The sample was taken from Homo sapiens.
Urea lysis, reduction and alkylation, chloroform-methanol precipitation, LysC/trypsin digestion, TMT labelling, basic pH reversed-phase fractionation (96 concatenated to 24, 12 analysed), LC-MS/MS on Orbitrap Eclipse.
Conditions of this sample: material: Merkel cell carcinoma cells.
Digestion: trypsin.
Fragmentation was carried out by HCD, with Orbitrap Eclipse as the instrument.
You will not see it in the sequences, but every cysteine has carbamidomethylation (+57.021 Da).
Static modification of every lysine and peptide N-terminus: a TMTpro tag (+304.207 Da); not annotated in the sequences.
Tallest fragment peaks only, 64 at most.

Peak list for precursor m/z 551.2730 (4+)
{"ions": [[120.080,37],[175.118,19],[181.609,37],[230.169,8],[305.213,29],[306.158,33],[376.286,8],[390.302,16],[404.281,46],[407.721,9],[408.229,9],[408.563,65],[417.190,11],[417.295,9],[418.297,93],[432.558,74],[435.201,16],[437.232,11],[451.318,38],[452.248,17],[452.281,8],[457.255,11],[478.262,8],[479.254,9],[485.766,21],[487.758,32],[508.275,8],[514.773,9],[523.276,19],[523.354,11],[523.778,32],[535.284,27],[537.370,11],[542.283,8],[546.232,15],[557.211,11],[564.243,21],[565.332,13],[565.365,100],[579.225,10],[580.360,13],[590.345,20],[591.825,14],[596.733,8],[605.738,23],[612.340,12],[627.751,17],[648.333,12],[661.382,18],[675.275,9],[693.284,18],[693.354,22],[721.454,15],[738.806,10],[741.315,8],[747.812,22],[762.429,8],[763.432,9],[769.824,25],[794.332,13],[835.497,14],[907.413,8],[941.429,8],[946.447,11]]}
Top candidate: LFVGNLPPDITEEEMR with a calcium ion in place of two protons (+37.947 Da); the site is not settled
Estimated confidence: highly likely
Source protein: Non-POU domain-containing octamer-binding protein (NONO, Q15233)
Peaks accounted for: {"immonium F": 120.080, "y1": 175.118, "intact tag": 305.213, "y2": 306.158, "a1": 390.302, "y3-H2O": 417.190, "b1": 418.297, "y3": 435.201, "a2": 537.370, "y4-H2O": 546.232, "y4": 564.243, "b2": 565.365, "y9++": 579.225, "y10++": 627.751, "y5-H2O": 675.275, "y5": 693.284, "b4": 721.454, "y12++": 741.315, "y13++": 769.824, "y6": 794.332, "b5": 835.497, "y7": 907.413}